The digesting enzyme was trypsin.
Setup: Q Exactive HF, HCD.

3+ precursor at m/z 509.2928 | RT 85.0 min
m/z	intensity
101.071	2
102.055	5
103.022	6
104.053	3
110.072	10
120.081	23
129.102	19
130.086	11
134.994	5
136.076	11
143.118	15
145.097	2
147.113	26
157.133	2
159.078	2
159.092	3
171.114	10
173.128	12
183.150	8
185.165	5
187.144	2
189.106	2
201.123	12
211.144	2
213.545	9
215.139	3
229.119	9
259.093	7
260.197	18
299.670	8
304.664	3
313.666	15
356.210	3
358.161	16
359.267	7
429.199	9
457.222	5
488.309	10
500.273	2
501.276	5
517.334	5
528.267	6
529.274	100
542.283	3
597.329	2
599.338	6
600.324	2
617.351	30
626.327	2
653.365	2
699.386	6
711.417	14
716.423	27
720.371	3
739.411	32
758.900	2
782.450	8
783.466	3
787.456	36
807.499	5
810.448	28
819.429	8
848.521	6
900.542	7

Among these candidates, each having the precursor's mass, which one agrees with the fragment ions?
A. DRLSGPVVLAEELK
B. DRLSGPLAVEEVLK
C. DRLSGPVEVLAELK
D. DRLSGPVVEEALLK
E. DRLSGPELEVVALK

The answer is B, DRLSGPLAVEEVLK. Ion matches (b and y): 6 for A, 13 for B, 6 for C, 7 for D and 6 for E.

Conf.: high
Assigned peaks:
mz,ion
102.055,immonium E
129.102,y1-18
130.086,y1-17
143.118,int. AV-28
147.113,y1
171.114,int. AV
173.128,int. LS-28
183.150,int. PL-28
201.123,int. LS
211.144,int. PL
229.119,int. VE
259.093,int. EE
260.197,y2
304.664,b6-18^2+
313.666,b6^2+
358.161,int. VEE
359.267,y3
429.199,int. AVEE
488.309,y4
501.276,a5
529.274,b5
599.338,y5-18
600.324,y5-17
617.351,y5
626.327,b6
711.417,a7
716.423,y6
739.411,b7
782.450,a8
787.456,y7
810.448,b8
900.542,y8